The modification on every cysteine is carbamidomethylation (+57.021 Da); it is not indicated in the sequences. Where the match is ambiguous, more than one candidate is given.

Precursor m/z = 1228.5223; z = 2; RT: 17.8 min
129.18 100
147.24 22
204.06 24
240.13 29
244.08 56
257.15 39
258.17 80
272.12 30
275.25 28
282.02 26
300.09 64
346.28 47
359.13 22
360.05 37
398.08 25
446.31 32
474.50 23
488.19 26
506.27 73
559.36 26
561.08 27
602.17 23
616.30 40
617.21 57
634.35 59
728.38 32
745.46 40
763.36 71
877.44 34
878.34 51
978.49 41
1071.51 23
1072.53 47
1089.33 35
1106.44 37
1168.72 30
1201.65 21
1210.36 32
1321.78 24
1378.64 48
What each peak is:
* 147.24 = y1 +K
* 275.25 = y2 +Q
* 346.28 = y3 +A
* 506.27 = y4 +C
* 634.35 = y5 +Q
* 877.44 = y7 +NE
* 978.49 = y8 +T
* 1106.44 = y9 +Q
* 1321.78 = y11 +SQ
* 1378.64 = y12 +G
* 878.34 = b8
* 129.18 = y1-H2O
* 257.15 = y2-H2O
* 258.17 = y2-NH3
* 488.19 = y4-H2O
* 616.30 = y5-H2O
* 300.09 = b3-H2O
* 559.36 = b11-H2O²⁺
* 763.36 = y6 or b7
Likeliest peptide: DTTSDKDDSLGSQQTNEQCAQK
P(correct): 0.99
Alternatives: n/a
Formula: C94H154N30O45S; Precursor mass error: -4.3 ppm; Matched intensity: 58%; Backbone bonds with an ion: 11 of 21; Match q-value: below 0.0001; Protein match: Nuclear autoantigen Sp-100 (SP100, P23497); Measured neutral mass: 2455.030 Da; Stretches of unproven order: D1-D8, S9-L10, S12-Q13, N16-E17

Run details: Organism(s): Homo sapiens. Sample details: run type: fraction series; strain: HCCLM3; material: cultured cells; health: hepatocellular carcinoma; medium: DMEM with 10% fetal bovine serum; extract: whole-cell lysate tryptic peptides, high-pH reversed-phase fractionated; fraction: 1. Enzymatic digestion was performed using trypsin. Peptides were fragmented with HCD and the spectra were recorded on Q Exactive HF. Fragment masses are of low resolution, good to about 0.5 m/z.